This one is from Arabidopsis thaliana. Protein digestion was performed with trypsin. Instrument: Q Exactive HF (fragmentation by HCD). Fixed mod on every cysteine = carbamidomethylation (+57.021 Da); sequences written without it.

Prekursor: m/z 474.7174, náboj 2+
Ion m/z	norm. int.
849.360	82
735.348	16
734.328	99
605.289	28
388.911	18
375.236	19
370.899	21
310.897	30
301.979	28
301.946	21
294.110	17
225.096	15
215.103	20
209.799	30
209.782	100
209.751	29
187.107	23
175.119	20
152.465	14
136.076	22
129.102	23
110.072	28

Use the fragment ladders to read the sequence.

The precursor ion at m/z 474.7174 carries charge 2+, so its neutral mass is 947.420 Da.

y series, reading in from the C-terminus, initial value water plus a proton (19.018):
y1 175.119: +156.101 = R
y3 375.236: +200.117 = possibly L/I + S, or T + V (order not shown)
y5 605.289: +230.053 = maybe D + D
y6 734.328: +129.039 = E
y7 849.360: +115.032 = D
Step from the last y ion to MH+: 99.07 = V

So far the sequence reads VDE<gap 230.053><gap 200.117>R, with masses in place of the unread parts.

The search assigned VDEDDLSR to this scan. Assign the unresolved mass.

230.053: DD, 230.054 by calculation
200.117: LS, 200.116 by calculation
Its calculated mass is 947.420 Da, and the precursor gives 947.420.

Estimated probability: 0.99
Fragment matches:
175.119	y1
187.107	a2
215.103	b2
375.236	y3
605.289	y5
734.328	y6
849.360	y7